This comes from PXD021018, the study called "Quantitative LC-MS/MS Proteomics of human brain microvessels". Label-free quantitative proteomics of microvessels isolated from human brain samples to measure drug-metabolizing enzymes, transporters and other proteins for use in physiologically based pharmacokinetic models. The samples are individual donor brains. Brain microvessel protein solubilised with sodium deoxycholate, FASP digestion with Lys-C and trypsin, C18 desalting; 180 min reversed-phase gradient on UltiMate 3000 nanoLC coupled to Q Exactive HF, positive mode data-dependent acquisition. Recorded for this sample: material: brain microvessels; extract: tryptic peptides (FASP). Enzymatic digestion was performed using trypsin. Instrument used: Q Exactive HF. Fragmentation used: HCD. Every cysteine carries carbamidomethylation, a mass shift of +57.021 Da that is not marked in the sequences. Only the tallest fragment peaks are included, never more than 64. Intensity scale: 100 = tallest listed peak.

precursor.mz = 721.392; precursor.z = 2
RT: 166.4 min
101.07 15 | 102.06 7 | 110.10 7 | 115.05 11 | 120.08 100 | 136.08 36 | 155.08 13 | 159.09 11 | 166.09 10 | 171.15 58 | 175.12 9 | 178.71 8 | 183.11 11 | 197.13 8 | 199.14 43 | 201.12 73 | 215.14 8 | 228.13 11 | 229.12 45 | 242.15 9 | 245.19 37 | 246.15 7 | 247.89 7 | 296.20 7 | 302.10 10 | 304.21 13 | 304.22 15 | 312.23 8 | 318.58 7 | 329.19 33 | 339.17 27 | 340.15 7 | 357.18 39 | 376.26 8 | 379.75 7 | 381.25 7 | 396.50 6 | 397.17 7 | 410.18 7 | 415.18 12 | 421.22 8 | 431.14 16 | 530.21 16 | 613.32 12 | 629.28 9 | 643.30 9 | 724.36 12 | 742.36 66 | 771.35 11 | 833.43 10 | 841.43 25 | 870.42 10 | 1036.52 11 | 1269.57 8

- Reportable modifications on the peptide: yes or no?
  No modification to report.

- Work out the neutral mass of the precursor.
  Subtract 1.00728 from the m/z and multiply the result by 2: 1440.769 Da.

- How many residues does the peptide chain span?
  13 amino acid residues.

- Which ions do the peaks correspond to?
  742.36	b7
171.15	a2
199.14	b2
357.18	internal EVQ
245.19	y2
339.17	internal EVQ-H2O
841.43	b8
431.14	internal DGEE
101.07	Q immonium
415.18	internal LDGE
724.36	b7-H2O
613.32	b6
302.10	internal DGE
312.23	b3
102.06	E immonium

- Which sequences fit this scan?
  VVLDGEEVQIDIL
Confidence: 0.99

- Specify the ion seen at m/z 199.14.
  For m/z 199.14, the assignment is b2: the first 2 residues (VV), charge 1+.

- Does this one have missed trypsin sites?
  No missed cleavages.

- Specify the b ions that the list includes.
  b2, b3, b6, b7 and b8.

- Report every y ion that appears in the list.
  y2.